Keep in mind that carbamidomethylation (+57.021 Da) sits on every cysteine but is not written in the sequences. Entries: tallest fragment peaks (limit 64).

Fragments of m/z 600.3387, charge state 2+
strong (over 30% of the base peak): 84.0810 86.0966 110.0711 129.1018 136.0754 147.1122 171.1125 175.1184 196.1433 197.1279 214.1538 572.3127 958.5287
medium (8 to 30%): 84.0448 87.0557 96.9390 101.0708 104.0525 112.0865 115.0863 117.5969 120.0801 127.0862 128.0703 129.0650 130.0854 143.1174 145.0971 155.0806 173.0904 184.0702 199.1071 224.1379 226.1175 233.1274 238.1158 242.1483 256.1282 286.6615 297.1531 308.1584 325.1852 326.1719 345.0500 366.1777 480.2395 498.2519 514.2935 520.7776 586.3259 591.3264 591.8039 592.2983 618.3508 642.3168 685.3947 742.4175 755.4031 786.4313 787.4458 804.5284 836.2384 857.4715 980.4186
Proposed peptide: QITATLPTAAGR
Reliability: 99%
Chemical formula: C51H90N16O17
Calculated monoisotopic mass: 1198.6670 Da
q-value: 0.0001
Protein: Ribulose bisphosphate carboxylase-like protein (RuBisCO type IV-like protein) (rlp, A0A0K2G8H0)
Residues: 329-340
Organism: Nitrospira moscoviensis
Measured neutral mass: 1198.663 Da
Residues the ladder does not order: Q1-I2, P7-G11
Annotation: 84.0448 imm Q-17 | 86.0966 imm L/I | 101.0708 a1 | 112.0865 imm R-17 | 175.1184 y1 | 214.1538 a2 | 224.1379 b2-18 | 242.1483 b2 | 286.6615 y6^2 | 325.1852 b3-18 | 326.1719 b3-17 | 498.2519 b5-17 | 572.3127 y6 | 591.3264 p-18^2 | 685.3947 y7 | 786.4313 y8 | 857.4715 y9 | 958.5287 y10

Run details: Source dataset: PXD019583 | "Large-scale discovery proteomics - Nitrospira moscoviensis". Biological source: Nitrospira moscoviensis. Sample details: run type: fraction series; strain: M-1; genome: NZ_CP011801.1; material: cells; medium: NOB mineral salts medium with nitrite; setting: membrane bioreactor, steady state; extract: soluble protein fraction, high pH reversed-phase fractionated; fraction: high pH fraction 4. Cleavage enzyme: trypsin. The peptides were measured on Q Exactive.